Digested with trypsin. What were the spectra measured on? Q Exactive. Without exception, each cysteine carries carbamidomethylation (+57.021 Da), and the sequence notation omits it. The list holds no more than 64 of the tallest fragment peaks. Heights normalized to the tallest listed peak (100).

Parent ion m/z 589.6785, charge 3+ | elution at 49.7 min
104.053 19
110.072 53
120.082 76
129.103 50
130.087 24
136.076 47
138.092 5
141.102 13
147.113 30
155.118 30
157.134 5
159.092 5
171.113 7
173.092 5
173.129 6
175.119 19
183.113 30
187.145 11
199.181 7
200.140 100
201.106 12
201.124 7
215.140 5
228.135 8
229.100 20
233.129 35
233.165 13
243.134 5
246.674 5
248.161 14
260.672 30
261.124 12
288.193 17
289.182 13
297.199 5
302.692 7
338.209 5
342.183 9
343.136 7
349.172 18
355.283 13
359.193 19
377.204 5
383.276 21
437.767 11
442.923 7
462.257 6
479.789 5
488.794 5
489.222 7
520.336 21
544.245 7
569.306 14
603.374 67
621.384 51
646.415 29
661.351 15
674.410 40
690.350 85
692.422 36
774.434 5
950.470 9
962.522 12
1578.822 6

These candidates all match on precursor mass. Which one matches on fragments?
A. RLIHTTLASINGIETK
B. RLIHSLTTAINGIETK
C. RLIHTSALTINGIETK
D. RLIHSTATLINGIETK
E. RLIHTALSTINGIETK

Candidate E. Totals of matched b and y ions: 9 for A, 8 for B, 9 for C, 8 for D and 11 for E.

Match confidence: 0.99
Fragment assignments:
110.072  H immonium
129.103  y1-H2O
130.087  y1-NH3
147.113  y1
248.161  y2
260.672  b4^2
355.283  a3
359.193  y3-H2O
377.204  y3
383.276  b3
437.767  b8-H2O^2
520.336  b4
603.374  b5-H2O
621.384  b5
661.351  y6
674.410  b6-H2O
692.422  b6
774.434  y7
962.522  y9
Probable second peptide in the scan: NLPYPMISDK/2 at m/z 589.30, with b2 228.135, y3 349.172, y4 462.257, y6 690.350, y8 950.470